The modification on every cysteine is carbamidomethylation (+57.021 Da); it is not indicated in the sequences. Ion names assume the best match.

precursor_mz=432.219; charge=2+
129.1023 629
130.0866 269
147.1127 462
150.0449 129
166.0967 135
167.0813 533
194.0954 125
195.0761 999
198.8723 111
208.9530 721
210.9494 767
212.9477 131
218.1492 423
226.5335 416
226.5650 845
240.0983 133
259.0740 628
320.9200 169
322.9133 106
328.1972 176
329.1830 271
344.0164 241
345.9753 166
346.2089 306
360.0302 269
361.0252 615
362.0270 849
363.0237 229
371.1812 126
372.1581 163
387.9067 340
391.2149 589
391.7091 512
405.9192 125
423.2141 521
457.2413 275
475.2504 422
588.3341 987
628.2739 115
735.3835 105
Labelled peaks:
147.1127 y1 +K
218.1492 y2 +A
346.2089 y3 +Q
475.2504 y4 +E
588.3341 y5 +L
129.1023 y1-H2O
130.0866 y1-NH3
328.1972 y3-H2O
329.1830 y3-NH3
457.2413 y4-H2O
259.0740 b2-NH3
372.1581 b3-NH3
628.2739 b5-H2O
423.2141 prec-H2O++
Interpretation: QM[Oxidation]LEQAK
Probability: 99%
Modifications: oxidation on M2
Molecular formula: C35H62N10O13S
Calculated mass: 862.4219 Da
Explained intensity: 37%
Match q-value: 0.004
Source protein: Phosphoglycerate kinase (pgk, A0A1M7T5Y9)
Location: 248-254
Observed mass: 862.423 Da
Residues whose order the peaks leave open: Q1-M2

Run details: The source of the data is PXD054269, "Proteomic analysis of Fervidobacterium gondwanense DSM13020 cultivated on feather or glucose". Derived from Fervidobacterium gondwanense DSM 13020. Recorded for this sample: strain: DSM 13020; genome: CP126501. The peptides result from digestion with trypsin. The measurements were made on Orbitrap Exploris 480.